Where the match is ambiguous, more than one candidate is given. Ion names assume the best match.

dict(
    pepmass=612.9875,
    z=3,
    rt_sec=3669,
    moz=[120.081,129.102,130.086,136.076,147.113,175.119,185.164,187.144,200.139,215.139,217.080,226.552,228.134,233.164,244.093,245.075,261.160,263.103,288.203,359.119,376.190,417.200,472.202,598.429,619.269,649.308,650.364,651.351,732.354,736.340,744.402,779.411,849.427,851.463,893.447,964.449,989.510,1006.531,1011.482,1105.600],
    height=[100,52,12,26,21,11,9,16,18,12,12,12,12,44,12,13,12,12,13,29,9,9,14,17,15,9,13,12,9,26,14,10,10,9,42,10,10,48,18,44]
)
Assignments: 147.11 y1 +K, 650.36 y6, 779.41 y7 +E, 893.45 y8 +N, 1006.53 y9 +I, 1105.60 y10 +V, 261.16 b2 +IF, 376.19 b3 +D, 619.27 b5 +EN, 732.35 b6 +I, 129.10 y1-H2O, 130.09 y1-NH3, 989.51 y9-NH3, 233.16 a2, 200.14 int. NI-CO, 217.08 int. DE-CO, 228.13 int. NI, 244.09 int. EN, 245.08 int. DE, 263.10 int. FD, 359.12 int. DEN, 472.20 int. DENI, 120.08 imm F
Call: IFDENIVINENGGKFK
Probability correct: 99%
Calculated mass: 1835.9418 Da | Precursor error: -0.6 ppm | Cleavages seen: 9 of 15 | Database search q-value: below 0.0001 | From protein: Valine--tRNA ligase (valS, H9UBI1) | Location: 293-308 | Protein's organism: Fervidobacterium pennivorans | Peptide ends: one end was not made by the enzyme

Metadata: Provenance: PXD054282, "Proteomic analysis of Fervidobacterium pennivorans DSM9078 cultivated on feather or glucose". Taxonomy: Fervidobacterium pennivorans DSM 9078. The sample: strain: DSM 9078; genome: CP003260. The protease here was trypsin. For these measurements the instrument was Orbitrap Exploris 480.